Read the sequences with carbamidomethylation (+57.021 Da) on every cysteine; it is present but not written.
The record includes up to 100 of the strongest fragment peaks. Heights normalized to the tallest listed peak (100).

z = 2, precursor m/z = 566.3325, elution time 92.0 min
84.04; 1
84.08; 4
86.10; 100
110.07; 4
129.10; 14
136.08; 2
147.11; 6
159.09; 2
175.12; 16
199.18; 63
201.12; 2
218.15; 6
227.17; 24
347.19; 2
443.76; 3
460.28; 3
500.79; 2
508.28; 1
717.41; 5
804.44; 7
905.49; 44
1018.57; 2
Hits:
  ILTSSAVIEAK 0.99
PTMs: none
Elemental formula: C50H90N12O17
Calculated mass: 1130.6547 Da
Error: -3.7 ppm
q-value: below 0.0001
From protein: Sarcosine oxidase subunit alpha (soxA, Q88R09)
Location: 376-386
Measured neutral mass: 1130.650 Da
Residues whose order the peaks leave open: S5-V7
Marked peaks:
84.04  E-H2O immonium
84.08  K-NH3 immonium
86.10  L/I immonium
129.10  y1-H2O
147.11  y1
199.18  a2
201.12  y2-NH3
218.15  y2
227.17  b2
347.19  y3
460.28  y4
500.79  y10-H2O^2+
717.41  y7
804.44  y8
905.49  y9
1018.57  y10

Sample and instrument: The sample was obtained from Pseudomonas putida KT2440. Experimental condition: strain: PaW85 (KT2440 isogenic); material: whole cells; genotype: rluA deletion; medium: M9 glucose + casamino acids; time: mid-log phase. Digestion: trypsin. What were the spectra measured on? LTQ Orbitrap XL.